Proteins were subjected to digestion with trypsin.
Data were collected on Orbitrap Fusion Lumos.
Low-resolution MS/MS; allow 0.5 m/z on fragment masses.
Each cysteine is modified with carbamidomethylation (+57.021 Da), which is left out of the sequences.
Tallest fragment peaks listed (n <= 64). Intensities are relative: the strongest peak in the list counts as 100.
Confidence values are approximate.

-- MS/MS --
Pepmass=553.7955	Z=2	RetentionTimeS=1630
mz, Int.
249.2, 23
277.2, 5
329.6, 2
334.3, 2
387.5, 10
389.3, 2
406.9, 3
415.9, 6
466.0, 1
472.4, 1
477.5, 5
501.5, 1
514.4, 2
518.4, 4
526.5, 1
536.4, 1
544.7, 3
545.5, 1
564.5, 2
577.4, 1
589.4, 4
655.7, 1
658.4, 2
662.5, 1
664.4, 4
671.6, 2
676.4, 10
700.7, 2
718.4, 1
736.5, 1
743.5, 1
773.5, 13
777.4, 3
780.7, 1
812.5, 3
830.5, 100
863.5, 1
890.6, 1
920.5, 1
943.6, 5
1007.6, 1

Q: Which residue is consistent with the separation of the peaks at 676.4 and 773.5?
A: The spacing comes out at 97.1. That corresponds to proline (P), residue mass 97.1.

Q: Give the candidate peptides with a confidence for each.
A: YIGPSAETIR (99%)

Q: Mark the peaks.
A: y3 = 389.3, y6 = 676.4, y7 = 773.5, y7++ = 387.5, y8 = 830.5, y8++ = 415.9, y9 = 943.6, b2 = 277.2, y8-H2O = 812.5, y8-H2O++ = 406.9, a2 = 249.2